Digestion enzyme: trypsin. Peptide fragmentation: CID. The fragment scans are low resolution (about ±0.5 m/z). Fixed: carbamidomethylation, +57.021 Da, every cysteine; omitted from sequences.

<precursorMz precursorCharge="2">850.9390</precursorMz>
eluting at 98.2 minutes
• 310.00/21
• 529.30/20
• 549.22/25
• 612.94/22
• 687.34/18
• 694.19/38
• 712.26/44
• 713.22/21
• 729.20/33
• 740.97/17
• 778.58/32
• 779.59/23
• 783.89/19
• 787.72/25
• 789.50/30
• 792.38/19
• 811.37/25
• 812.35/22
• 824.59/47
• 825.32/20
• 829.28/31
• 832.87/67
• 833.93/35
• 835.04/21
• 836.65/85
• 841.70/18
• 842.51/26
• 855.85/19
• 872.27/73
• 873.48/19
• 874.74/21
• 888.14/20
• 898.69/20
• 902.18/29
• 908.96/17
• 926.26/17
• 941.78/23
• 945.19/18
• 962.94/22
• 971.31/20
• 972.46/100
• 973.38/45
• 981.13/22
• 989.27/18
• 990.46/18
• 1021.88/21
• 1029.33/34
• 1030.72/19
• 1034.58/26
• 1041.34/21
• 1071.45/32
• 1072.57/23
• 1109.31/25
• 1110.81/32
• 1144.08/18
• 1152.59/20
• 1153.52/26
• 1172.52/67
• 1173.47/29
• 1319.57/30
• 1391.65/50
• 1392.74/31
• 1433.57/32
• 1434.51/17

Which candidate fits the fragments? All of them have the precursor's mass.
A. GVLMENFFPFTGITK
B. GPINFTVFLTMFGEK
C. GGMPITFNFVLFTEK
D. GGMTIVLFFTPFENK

Option B.

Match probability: 0.98
Peak identities: 712.26 (y6) | 825.32 (y7) | 972.46 (y8) | 1071.45 (y9) | 1172.52 (y10) | 1319.57 (y11) | 1433.57 (y12) | 529.30 (b5) | 729.20 (b7) | 694.19 (y6-H2O) | 841.70 (prec-H2O(2+)) | 713.22 (y6 M+1) | 973.38 (y8 M+1) | 1072.57 (y9 M+1) | 1173.47 (y10 M+1) | 1434.51 (y12 M+1)